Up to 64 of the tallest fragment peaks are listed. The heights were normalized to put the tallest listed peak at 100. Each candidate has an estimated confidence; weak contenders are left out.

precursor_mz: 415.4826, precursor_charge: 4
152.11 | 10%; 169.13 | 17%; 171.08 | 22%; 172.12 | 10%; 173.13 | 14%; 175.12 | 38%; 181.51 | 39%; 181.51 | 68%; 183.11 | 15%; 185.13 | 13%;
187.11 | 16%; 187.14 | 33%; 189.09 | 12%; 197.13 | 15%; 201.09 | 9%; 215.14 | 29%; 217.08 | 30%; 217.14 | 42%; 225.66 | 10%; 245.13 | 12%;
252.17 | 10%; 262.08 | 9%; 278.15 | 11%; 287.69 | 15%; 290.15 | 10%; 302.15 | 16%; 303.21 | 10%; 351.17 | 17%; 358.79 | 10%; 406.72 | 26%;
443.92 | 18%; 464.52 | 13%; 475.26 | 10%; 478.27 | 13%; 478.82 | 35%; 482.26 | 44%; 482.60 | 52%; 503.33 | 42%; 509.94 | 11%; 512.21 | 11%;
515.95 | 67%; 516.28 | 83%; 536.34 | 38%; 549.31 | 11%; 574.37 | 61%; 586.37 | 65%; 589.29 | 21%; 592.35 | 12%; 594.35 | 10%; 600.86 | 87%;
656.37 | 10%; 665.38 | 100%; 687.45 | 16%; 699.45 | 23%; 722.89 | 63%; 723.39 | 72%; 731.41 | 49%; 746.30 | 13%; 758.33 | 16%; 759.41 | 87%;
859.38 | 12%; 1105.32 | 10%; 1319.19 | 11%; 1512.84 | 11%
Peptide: LTDEEDRLLASLKR (99%)
Elemental formula: C70H123N21O25; Theoretical neutral mass: 1657.8999 Da; Share of listed intensity explained: 56%; Bonds covered: 12 of 13; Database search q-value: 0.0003; Source protein: Uncharacterized protein (CHLRE_09g389726v5, A0A2K3DE24); Species: Chlamydomonas reinhardtii
Identified fragments:
y1+	175.12
internal LA	185.13
a2+	187.14
internal TD-CO	189.09
b2-H2O+	197.13
b2+	215.14
internal TD	217.08
y4++	252.17
y5++	287.69
y2+	303.21
y11+++	443.92
y8++	478.82
y12+++	482.26
y12+++ 13C	482.60
y4+	503.33
y13+++	515.95
y13+++ 13C	516.28
y9++	536.34
y5+	574.37
y10++	600.86
y11-H2O++	656.37
y11++	665.38
y6+	687.45
y12++	722.89
y12++ 13C	723.39
b7+	859.38

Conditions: Sample from Chlamydomonas reinhardtii. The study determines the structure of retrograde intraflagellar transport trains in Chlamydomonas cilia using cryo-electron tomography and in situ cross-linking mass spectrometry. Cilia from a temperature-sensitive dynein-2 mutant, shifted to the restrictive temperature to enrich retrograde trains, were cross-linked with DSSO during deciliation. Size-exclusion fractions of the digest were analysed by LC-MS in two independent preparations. The sample: strain: CC-4422 (dhc1b-3, mt+); genotype: dhc1b-3 temperature-sensitive dynein-2 heavy chain mutant; material: cilia; treatment: 34 °C for 10 hours, in situ DSSO cross-linking; medium: Tris-acetate-phosphate (TAP); extract: DSSO cross-linked peptides, size exclusion chromatography fraction; fraction: SEC B12. Proteins were proteolysed with trypsin. Recorded on Orbitrap Eclipse.